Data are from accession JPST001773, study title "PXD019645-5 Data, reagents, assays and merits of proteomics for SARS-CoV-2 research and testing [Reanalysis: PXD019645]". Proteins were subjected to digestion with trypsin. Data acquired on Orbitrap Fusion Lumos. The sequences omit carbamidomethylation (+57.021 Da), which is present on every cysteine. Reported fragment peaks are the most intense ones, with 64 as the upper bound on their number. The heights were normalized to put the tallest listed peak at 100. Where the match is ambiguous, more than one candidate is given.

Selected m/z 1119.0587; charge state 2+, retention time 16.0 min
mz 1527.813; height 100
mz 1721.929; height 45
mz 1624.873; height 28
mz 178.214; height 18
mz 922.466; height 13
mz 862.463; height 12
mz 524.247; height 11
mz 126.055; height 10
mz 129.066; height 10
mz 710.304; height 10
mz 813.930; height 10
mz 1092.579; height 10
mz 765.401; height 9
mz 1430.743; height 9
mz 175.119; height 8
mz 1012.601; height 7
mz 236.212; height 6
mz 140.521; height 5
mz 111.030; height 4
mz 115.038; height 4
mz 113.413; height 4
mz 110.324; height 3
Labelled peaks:
y1 +R 175.119
y4 +SFD 524.247
y8 922.466
y10 +AV 1092.579
y13 +PLQ 1430.743
y15 +PP 1624.873
y16 +P 1721.929
b2 +GA 129.066
b7 710.304
b15 1527.813
Hits:
* GAEEEPPPPLQAVLVADSFDR, 99%
Modified residues: none
Monoisotopic mass: 2236.1012 Da
Error: +0.7 ppm
Matched intensity: 72%
Neutral mass: 2236.103 Da
Order not fixed by the main ion series: G1-A2, P9-Q11, A12-V13, L14-V15, A16-D17, S18-D20